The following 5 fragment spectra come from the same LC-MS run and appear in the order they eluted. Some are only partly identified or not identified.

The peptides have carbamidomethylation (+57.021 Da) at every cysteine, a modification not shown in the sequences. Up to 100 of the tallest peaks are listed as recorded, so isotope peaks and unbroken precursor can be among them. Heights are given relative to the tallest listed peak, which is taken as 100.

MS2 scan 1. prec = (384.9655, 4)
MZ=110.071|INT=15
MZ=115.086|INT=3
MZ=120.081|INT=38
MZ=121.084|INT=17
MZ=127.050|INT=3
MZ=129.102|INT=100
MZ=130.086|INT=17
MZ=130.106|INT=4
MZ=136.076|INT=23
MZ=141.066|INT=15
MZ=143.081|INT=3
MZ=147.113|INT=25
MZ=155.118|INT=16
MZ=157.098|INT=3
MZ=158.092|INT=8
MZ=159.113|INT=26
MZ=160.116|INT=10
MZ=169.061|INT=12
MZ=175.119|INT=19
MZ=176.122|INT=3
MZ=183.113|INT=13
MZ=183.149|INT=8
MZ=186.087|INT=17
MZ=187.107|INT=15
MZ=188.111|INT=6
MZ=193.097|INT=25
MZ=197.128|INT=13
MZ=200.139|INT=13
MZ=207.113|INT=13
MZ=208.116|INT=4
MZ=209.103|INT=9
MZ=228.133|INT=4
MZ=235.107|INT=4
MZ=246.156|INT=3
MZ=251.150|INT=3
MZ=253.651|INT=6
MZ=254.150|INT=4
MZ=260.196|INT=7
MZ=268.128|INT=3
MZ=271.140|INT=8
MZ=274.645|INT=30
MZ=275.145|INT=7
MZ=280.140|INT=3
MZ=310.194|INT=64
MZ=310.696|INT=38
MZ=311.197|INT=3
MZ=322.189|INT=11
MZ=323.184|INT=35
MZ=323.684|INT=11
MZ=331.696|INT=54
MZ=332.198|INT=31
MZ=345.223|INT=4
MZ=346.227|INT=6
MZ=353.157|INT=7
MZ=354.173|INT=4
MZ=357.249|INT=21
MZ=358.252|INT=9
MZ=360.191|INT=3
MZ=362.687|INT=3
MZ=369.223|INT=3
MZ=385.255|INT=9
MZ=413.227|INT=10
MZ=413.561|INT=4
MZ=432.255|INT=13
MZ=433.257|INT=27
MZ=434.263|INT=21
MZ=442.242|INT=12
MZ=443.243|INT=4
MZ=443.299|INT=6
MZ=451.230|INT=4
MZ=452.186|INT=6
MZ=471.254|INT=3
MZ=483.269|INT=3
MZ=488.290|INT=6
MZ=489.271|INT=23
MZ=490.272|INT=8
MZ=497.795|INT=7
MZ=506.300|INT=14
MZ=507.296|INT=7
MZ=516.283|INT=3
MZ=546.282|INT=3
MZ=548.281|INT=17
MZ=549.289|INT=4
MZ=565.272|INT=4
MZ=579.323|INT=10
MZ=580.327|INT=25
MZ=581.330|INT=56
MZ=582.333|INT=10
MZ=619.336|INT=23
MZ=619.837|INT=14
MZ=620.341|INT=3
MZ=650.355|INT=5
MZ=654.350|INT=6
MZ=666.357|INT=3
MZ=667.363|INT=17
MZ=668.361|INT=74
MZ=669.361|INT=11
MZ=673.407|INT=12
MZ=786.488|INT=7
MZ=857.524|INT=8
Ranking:
1) ANIGDAHALGMKPLK at M+1 (98%)
Modified residues: none
Peak labels:
Imm-H	110.07
y1-H2O	129.10
y1-NH3	130.09
y1-H2O M+1	130.11
y1	147.11
a2	158.09
b2-NH3	169.06
b2	186.09
y2	260.20
y3	357.25
y3 M+1	358.25
y12 3+	413.23
y12 3+ M+1	413.56
y9 2+	497.80
y12 2+	619.34
y12 2+ M+1	619.84
y12 2+ M+2	620.34
y13-NH3 2+	667.36
y6	673.41
y7	786.49
y8	857.52

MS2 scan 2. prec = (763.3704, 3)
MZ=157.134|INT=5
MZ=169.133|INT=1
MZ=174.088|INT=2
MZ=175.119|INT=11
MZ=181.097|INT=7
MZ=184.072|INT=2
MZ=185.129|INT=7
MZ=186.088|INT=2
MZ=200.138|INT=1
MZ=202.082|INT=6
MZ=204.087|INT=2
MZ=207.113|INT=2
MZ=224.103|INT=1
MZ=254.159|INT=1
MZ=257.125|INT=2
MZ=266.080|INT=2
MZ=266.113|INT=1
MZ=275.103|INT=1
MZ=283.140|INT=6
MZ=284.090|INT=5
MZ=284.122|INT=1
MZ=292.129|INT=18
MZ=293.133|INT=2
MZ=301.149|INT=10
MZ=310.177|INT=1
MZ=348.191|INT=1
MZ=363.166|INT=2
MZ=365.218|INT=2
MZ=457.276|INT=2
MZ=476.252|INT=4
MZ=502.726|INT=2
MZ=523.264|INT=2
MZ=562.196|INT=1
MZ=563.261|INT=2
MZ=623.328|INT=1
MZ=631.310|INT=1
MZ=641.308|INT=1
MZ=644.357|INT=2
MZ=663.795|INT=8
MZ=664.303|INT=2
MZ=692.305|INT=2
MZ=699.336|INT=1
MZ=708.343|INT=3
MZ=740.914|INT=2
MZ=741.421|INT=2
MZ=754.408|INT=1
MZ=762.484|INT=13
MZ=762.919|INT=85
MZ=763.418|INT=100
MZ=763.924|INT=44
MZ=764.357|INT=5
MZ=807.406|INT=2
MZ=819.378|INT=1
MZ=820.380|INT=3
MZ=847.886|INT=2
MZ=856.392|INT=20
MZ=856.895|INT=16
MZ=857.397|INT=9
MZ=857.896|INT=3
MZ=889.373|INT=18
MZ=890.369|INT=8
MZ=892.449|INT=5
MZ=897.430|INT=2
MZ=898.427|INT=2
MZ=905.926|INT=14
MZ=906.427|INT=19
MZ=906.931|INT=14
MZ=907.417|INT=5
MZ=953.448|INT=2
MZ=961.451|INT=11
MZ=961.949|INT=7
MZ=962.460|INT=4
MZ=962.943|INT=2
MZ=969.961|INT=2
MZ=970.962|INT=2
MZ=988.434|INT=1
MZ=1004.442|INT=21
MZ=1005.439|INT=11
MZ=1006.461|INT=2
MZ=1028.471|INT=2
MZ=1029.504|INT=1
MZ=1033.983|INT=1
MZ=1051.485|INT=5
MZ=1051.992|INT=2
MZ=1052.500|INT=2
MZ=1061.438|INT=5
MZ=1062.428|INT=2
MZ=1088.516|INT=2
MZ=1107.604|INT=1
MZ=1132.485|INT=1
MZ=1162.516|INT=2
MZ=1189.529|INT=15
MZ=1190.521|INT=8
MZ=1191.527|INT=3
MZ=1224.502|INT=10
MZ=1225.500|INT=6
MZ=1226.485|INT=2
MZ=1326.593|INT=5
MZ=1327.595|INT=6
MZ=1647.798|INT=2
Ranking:
1) LAYQVGQSIHGQPSQELCDR at M+2 (99%)
Modified residues: only the fixed ones
Peak labels:
a2	157.13
y1	175.12
b2	185.13
internal GQ	186.09
internal GQP	283.14
internal YQ	292.13
internal YQ M+1	293.13
b3	348.19
internal AYQ	363.17
b4	476.25
y8 2+	502.73
y4	563.26
y11 2+	663.80
y5	692.31
y14-NH3 2+	819.38
y15-NH3 2+	847.89
y15 2+	856.39
y15 2+ M+1	856.90
y15 2+ M+2	857.40
y15 2+ M+3	857.90
y7-H2O	889.37
y7-H2O M+1	890.37
y16-NH3 2+	897.43
y16 2+	905.93
y16 2+ M+1	906.43
y16 2+ M+2	906.93
y17-NH3 2+	961.45
y17-NH3 2+ M+1	961.95
y17 2+	969.96
y8	1004.44
y8 M+1	1005.44
y18 2+	1051.49
y18 2+ M+1	1051.99
y18 2+ M+2	1052.50
y9	1132.49
y10	1189.53
y11	1326.59
y11 M+1	1327.60

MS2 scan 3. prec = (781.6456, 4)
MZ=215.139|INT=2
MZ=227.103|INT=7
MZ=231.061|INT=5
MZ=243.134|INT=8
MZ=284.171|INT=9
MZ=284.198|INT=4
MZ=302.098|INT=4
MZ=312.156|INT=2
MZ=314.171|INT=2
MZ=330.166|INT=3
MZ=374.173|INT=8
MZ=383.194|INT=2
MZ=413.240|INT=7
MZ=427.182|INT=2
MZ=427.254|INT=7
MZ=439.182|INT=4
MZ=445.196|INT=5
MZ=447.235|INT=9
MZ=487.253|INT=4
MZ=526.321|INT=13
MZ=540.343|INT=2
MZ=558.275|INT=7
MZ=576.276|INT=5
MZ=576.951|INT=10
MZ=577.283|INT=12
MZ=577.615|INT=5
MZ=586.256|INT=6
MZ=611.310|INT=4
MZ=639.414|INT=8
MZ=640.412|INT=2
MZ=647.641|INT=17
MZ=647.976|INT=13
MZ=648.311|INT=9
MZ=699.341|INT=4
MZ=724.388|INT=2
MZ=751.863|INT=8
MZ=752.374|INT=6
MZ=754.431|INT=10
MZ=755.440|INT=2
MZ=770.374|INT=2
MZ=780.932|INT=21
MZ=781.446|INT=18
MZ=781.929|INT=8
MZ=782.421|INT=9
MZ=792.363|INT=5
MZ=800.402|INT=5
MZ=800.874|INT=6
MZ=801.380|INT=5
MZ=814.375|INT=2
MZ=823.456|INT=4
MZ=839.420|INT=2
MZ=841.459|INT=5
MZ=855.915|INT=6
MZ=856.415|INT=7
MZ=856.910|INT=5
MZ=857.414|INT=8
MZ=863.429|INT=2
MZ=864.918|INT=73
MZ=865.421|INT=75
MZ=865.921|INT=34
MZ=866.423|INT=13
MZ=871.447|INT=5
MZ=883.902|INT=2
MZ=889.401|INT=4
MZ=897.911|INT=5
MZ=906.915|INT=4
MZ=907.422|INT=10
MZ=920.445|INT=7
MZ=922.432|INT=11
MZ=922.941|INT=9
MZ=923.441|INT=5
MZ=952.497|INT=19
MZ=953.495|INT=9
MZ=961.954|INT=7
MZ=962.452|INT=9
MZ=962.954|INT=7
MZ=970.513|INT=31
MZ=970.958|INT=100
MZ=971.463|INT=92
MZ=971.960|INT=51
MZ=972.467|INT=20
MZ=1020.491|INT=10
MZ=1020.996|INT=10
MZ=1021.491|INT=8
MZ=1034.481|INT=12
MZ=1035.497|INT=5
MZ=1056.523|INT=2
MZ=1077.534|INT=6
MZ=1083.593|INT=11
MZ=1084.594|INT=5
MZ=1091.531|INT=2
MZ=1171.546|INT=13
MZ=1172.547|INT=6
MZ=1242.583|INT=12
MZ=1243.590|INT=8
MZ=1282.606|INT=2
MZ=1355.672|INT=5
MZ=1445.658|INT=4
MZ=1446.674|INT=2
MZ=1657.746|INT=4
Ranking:
1) GALEILDEEIVPDPEFIAHNGSTVEYHK at M+1 (90%)
Modified residues: none
Peak labels:
internal LE-CO	215.14
internal PE	227.10
internal LE	243.13
y2	284.17
internal VPD	312.16
internal ALE	314.17
internal TVE	330.17
internal PEF	374.17
internal ALEI	427.25
internal PDPE	439.18
y3	447.24
internal PEFI	487.25
y4	576.28
y15 3+	576.95
y15 3+ M+1	577.28
y15 3+ M+2	577.62
y17 3+	647.64
y17 3+ M+1	647.98
y17 3+ M+2	648.31
y15-H2O 2+	855.92
y15-H2O 2+ M+1	856.42
y15-H2O 2+ M+2	856.91
y15-H2O 2+ M+3	857.41
y7	863.43
y15 2+	864.92
y15 2+ M+1	865.42
y15 2+ M+2	865.92
y15 2+ M+3	866.42
y8	920.45
y16 2+	922.43
y16 2+ M+1	922.94
y16 2+ M+2	923.44
y17-H2O 2+	961.95
y17-NH3 2+	962.45
y17-NH3 2+ M+1	962.95
y17 2+	970.96
y17 2+ M+1	971.46
y17 2+ M+2	971.96
y17 2+ M+3	972.47
y18 2+	1020.49
y18 2+ M+1	1021.00
y18 2+ M+2	1021.49
y9	1034.48
y10	1171.55
y10 M+1	1172.55
y11	1242.58
y11 M+1	1243.59
y12	1355.67

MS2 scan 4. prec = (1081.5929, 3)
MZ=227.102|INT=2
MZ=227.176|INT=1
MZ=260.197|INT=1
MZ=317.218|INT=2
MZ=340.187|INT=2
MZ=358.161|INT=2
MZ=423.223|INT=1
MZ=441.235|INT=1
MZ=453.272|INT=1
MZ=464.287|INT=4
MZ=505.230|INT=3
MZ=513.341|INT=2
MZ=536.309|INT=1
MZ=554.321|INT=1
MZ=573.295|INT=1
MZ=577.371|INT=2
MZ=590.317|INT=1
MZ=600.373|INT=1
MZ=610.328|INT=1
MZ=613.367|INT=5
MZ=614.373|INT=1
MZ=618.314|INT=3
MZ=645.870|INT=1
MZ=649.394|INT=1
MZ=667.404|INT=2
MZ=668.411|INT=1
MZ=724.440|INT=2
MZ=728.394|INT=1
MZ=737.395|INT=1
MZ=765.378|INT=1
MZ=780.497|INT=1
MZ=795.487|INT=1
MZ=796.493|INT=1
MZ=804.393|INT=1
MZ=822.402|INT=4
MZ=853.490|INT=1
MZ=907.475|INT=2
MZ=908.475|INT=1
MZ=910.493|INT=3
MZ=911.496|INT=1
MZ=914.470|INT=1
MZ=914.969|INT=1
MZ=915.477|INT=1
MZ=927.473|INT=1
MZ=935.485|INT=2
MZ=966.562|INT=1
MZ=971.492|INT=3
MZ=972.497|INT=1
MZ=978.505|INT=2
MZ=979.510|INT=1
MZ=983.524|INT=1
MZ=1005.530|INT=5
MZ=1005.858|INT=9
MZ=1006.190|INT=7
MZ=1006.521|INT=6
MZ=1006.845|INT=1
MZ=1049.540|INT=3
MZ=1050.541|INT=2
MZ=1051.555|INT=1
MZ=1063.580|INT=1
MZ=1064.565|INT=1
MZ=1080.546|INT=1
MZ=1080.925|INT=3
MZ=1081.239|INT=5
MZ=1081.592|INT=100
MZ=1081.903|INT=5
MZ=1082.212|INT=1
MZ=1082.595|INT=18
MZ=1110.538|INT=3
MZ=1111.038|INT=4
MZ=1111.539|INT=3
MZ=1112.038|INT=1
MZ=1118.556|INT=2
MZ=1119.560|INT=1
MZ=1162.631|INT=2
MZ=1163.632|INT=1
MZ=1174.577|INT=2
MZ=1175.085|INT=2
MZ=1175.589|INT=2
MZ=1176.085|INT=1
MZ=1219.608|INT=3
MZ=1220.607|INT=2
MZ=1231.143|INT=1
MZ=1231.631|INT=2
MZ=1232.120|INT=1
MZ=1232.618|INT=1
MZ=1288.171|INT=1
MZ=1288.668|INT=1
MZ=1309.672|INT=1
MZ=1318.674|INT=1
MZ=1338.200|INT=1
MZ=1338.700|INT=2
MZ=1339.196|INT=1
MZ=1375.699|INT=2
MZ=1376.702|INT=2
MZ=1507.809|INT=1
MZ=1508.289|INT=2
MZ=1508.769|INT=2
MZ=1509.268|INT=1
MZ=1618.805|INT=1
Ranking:
1) LLPEITLLKPCEDELADKLAACFSPGVIK at M+2 (90%)
Modified residues: only the fixed ones
Peak labels:
b2	227.18
y2	260.20
internal LPE	340.19
internal DEL	358.16
internal PEIT	441.24
b4	453.27
y5	513.34
internal PEITL	554.32
y11-NH3 2+	573.30
y6	600.37
y12 2+	645.87
b6-H2O	649.39
b6	667.40
b6 M+1	668.41
b7	780.50
y8	907.48
y8 M+1	908.48
y9	978.51
y9 M+1	979.51
y27 3+	1005.53
y27 3+ M+1	1005.86
y27 3+ M+2	1006.19
y27 3+ M+3	1006.52
y10	1049.54
y10 M+1	1050.54
y20 2+	1110.54
y20 2+ M+1	1111.04
y20 2+ M+2	1111.54
y20 2+ M+3	1112.04
y11	1162.63
y11 M+1	1163.63
y21 2+	1174.58
y21 2+ M+1	1175.09
y21 2+ M+2	1175.59
y21 2+ M+3	1176.09
y22 2+	1231.14
y24 2+	1338.20
y24 2+ M+1	1338.70
y24 2+ M+2	1339.20
y27 2+	1507.81

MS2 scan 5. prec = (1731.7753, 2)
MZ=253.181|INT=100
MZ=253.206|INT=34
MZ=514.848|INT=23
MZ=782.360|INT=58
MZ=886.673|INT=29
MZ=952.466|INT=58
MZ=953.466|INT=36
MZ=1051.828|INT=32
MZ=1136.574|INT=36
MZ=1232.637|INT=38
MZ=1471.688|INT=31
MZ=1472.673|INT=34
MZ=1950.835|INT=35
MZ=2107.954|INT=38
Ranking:
1) VSAMCGMTSSDLLGVMAN[Deamidated]YGYDAIGIQTFCAR at M+2 (60%)
Peak labels:
y6	782.36
y8	952.47
y8 M+1	953.47
y13	1471.69
y19	2107.95

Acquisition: Sample source (organism): Nematostella vectensis. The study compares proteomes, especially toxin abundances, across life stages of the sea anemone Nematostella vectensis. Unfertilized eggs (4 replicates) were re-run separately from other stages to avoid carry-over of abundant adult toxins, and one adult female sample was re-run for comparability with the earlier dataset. enzyme=trypsin. How were the spectra acquired? On Q Exactive, using HCD.